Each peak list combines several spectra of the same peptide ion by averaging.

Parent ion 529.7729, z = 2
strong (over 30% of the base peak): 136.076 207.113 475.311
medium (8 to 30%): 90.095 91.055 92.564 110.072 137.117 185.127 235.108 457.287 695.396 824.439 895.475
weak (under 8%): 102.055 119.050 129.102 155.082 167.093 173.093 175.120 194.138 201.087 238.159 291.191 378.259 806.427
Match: YAEGYPGK(+8.01)R(+10.01) (confidence 99%)
Monoisotopic mass: 1057.5312 Da; Share of listed intensity explained: 75%; Bonds covered: 6 of 8; Organism: Escherichia coli
Labelled peaks:
immonium Y: 136.076
a2: 207.113
y4: 475.311
y6: 695.396
y1: 185.127
y7: 824.439
y8: 895.475
b2: 235.108
int(PGK(+8.01)): 291.191
y4²⁺: 238.159
y7-H2O: 806.427
immonium E: 102.055
y3: 378.259
int(AE-CO): 173.093
int(AE): 201.087
int(GK(+8.01)): 194.138
int(PG): 155.082

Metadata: The sample comes from Escherichia coli. Fragmentation technique: HCD.